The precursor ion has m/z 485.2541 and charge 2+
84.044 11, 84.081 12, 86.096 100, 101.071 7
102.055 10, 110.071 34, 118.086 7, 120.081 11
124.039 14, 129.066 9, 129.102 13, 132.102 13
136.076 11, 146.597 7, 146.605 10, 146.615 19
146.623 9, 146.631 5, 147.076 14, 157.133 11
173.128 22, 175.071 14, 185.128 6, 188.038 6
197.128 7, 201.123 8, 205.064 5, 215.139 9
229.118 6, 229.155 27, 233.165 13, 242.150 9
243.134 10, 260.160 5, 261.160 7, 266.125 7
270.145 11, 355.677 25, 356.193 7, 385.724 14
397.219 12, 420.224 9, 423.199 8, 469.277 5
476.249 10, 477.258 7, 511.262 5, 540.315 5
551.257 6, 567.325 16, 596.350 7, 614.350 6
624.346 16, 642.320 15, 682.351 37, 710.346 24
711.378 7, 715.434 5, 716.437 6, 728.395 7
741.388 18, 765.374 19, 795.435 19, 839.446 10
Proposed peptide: SSIDGLHQI
Reliability: 0.99
PTMs: none | Formula: C41H68N12O15 | Precursor mass error: +1.0 ppm | Share of listed intensity explained: 51% | Cleavages seen: 6 of 8 | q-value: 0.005 | From protein: Protein sel-1 homolog 3 (SEL1L3, Q68CR1) | Residues: 546-554 | Neutral mass: 968.494 Da
Fragment matches:
84.044 11 <immonium Q-NH3>, 84.081 12 <unknown>, 86.096 100 <immonium L/I>, 101.071 7 <immonium Q>
102.055 10 <unknown>, 110.071 34 <immonium H>, 118.086 7 <unknown>, 120.081 11 <unknown>
124.039 14 <unknown>, 129.066 9 <unknown>, 129.102 13 <unknown>, 132.102 13 <y1>
136.076 11 <unknown>, 146.597 7 <unknown>, 146.605 10 <unknown>, 146.615 19 <unknown>
146.623 9 <unknown>, 146.631 5 <unknown>, 147.076 14 <a2>, 157.133 11 <unknown>
173.128 22 <int SI-CO>, 175.071 14 <b2>, 185.128 6 <unknown>, 188.038 6 <unknown>
197.128 7 <unknown>, 201.123 8 <int SI>, 205.064 5 <unknown>, 215.139 9 <unknown>
229.118 6 <int ID>, 229.155 27 <unknown>, 233.165 13 <unknown>, 242.150 9 <y2-H2O>
243.134 10 <y2-NH3>, 260.160 5 <y2>, 261.160 7 <unknown>, 266.125 7 <int HQ>
270.145 11 <b3-H2O>, 355.677 25 <b7++>, 356.193 7 <unknown>, 385.724 14 <unknown>
397.219 12 <y3>, 420.224 9 <unknown>, 423.199 8 <int DGLH>, 469.277 5 <unknown>
476.249 10 <parent-H2O++>, 477.258 7 <unknown>, 511.262 5 <unknown>, 540.315 5 <unknown>
551.257 6 <unknown>, 567.325 16 <y5>, 596.350 7 <unknown>, 614.350 6 <unknown>
624.346 16 <unknown>, 642.320 15 <unknown>, 682.351 37 <y6>, 710.346 24 <b7>
711.378 7 <unknown>, 715.434 5 <unknown>, 716.437 6 <unknown>, 728.395 7 <unknown>
741.388 18 <unknown>, 765.374 19 <unknown>, 795.435 19 <y7>, 839.446 10 <unknown>

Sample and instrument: Organism(s): Homo sapiens. Recorded for this sample: run type: fraction series; strain: SK-N-MC expressing HLA-A*02:01; material: cells; health: Ewing sarcoma; treatment: interferon gamma; dose: 100 IU/mL; time: 24 h; extract: HLA class I peptides (bb7.2 immunoprecipitation); fraction: 7. No protease digestion was performed before the peptides were measured. Spectra from Orbitrap Fusion, fragmentation method HCD.